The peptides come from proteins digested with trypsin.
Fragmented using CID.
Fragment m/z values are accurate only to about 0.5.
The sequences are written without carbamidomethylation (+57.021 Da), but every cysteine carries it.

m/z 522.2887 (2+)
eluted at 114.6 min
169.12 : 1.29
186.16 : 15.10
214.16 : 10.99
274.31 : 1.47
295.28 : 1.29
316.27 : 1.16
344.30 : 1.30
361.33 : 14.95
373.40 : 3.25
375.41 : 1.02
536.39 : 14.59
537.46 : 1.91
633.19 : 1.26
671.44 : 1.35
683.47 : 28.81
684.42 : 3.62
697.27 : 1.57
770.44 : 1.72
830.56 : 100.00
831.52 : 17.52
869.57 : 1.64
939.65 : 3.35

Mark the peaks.
  274.31 y2 +VR
  373.40 y3 +V
  536.39 y4 +Y
  683.47 y5 +F
  830.56 y6 +F
  214.16 b2 +NV
  361.33 b3 +F
  671.44 b5 +FY
  770.44 b6 +V
  869.57 b7 +V
  344.30 b3-NH3
  186.16 a2
  537.46 y4 isotope
  684.42 y5 isotope
  831.52 y6 isotope

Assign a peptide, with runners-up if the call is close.
NVFFYVVR, probability 0.99

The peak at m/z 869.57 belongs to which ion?
m/z 869.57 is assigned as b7, that is, the first 7 residues (NVFFYVV), charge 1+.

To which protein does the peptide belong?
Putative pirin-related protein (Bd0309, Q6MQZ2, Bdellovibrio bacteriovorus), residues 193 to 200.

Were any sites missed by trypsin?
Missed cleavages: none.